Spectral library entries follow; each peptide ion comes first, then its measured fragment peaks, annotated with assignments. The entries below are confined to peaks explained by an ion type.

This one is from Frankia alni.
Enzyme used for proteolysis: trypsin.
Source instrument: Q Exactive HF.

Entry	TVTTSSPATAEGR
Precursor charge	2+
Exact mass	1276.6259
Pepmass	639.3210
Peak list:
173.13/100 a2
175.11/5 int. TT-CO
185.09/7 int. SP
201.12/49 b2
203.10/17 int. TT
232.14/6 y2
302.17/14 b3
351.18/13 y7++
385.21/12 b4-H2O
533.26/4 y5
701.36/76 y7
788.39/39 y8
875.42/50 y9
976.47/34 y10
1077.52/76 y11
END
Confidence in the match: secure

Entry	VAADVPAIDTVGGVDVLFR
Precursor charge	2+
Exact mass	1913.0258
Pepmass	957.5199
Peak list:
141.10/4 int. PA-CO
143.12/5 a2
169.10/12 int. PA
169.13/3 int. VP-CO
171.11/16 b2
175.12/8 y1
187.11/3 int. DV-CO
197.13/3 int. VP
201.12/2 int. TV
215.10/2 int. DV
229.12/3 int. ID
242.15/5 b3
258.11/13 int. AAD
268.16/2 int. VPA
282.18/6 int. PAI
286.14/6 int. ADV
312.15/3 int. DVP
314.17/5 int. VDV
322.19/3 y2
329.18/14 a4
339.16/2 b4-H2O
357.18/53 b4
397.21/11 int. PAID
428.25/17 a5
435.27/4 y3
456.25/10 b5
534.34/12 y4
597.33/3 int. PAIDTV
649.37/4 y5
720.89/3 y14-H2O++
729.90/11 y14++
805.46/6 y7
862.48/28 y8
961.55/8 y9
1062.59/18 y10
1177.62/26 y11
1290.71/10 y12
1361.74/7 y13
1440.78/3 y14-H2O
1458.80/100 y14
1557.86/2 y15
1558.86/3 y15 isotope
END
Confidence in the match: secure